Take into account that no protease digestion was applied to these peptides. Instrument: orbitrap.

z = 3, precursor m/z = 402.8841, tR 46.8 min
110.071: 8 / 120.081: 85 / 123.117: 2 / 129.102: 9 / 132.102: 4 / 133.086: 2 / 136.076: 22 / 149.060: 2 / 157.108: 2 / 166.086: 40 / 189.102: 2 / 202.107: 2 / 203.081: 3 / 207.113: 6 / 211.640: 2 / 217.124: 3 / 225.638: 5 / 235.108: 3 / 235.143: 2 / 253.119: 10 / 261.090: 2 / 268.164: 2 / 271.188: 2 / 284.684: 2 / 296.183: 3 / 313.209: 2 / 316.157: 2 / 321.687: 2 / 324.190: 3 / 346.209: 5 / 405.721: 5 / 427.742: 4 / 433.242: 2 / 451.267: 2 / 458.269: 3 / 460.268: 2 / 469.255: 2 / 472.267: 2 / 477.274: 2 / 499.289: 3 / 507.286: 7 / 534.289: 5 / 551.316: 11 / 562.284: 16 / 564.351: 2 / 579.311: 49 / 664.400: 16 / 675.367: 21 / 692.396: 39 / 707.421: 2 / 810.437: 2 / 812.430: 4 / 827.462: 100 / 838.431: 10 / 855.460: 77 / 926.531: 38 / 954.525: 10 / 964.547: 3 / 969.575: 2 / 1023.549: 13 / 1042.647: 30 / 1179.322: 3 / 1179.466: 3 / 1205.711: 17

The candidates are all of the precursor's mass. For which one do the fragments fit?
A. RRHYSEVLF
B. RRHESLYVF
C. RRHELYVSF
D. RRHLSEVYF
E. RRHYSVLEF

It's C: RRHELYVSF.

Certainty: firm
Interpreted peaks:
166.086,y1
253.119,y2
313.209,b2
157.108,b2++
225.638,b3++
579.311,b4
692.396,b5
855.460,b6
954.525,b7
235.108,y2-H2O
296.183,b2-NH3
433.242,b3-NH3
217.124,b3-NH3++
562.284,b4-NH3
675.367,b5-NH3
838.431,b6-NH3
469.255,b7-NH3++
1023.549,b8-H2O
551.316,a4
664.400,a5
827.462,a6
926.531,a7
110.071,immonium H
120.081,immonium F
136.076,immonium Y